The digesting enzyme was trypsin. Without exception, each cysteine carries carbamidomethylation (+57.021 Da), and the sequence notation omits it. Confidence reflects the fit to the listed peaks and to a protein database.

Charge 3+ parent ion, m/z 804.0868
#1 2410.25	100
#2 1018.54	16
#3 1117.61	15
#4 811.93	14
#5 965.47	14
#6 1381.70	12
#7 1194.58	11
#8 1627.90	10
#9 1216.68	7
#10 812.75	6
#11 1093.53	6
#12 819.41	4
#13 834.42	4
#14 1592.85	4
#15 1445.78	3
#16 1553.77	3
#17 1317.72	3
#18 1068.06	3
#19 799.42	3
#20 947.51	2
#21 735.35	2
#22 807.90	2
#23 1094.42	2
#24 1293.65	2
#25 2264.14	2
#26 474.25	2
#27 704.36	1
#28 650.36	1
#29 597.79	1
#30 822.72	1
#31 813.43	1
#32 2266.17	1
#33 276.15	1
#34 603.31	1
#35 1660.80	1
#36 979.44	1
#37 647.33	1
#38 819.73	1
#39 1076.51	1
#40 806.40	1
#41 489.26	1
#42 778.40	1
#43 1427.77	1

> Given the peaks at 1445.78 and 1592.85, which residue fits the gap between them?
Observed 147.07, residue mass 147.07, matched to phenylalanine (F).

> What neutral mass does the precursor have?
A neutral mass of 2409.239 Da follows from (m/z − 1.00728) × 3.

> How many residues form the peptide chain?
Peptide length = 21 residues.

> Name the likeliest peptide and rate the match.
KPTMNYVLAVVTQFNTNNVEK
Confidence in the match: 99%

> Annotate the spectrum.
276.15 = y_2, 489.26 = y_4, 603.31 = y_5, 704.36 = y_6, 965.47 = y_8, 1093.53 = y_9, 1194.58 = y_10, 597.79 = y_10^2, 1293.65 = y_11, 647.33 = y_11^2, 735.35 = b_6, 834.42 = b_7, 947.51 = b_8, 474.25 = b_8^2, 1018.54 = b_9, 1117.61 = b_10, 1216.68 = b_11, 1317.72 = b_12, 1445.78 = b_13, 1592.85 = b_14, 1068.06 = b_19^2, 2264.14 = b_20, 1076.51 = y_9-17, 650.36 = b_12-18^2, 1427.77 = b_13-18, 2410.25 = parent

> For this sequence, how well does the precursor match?
Using the theoretical m/z of 804.0860, one obtains an error of +1.0 ppm.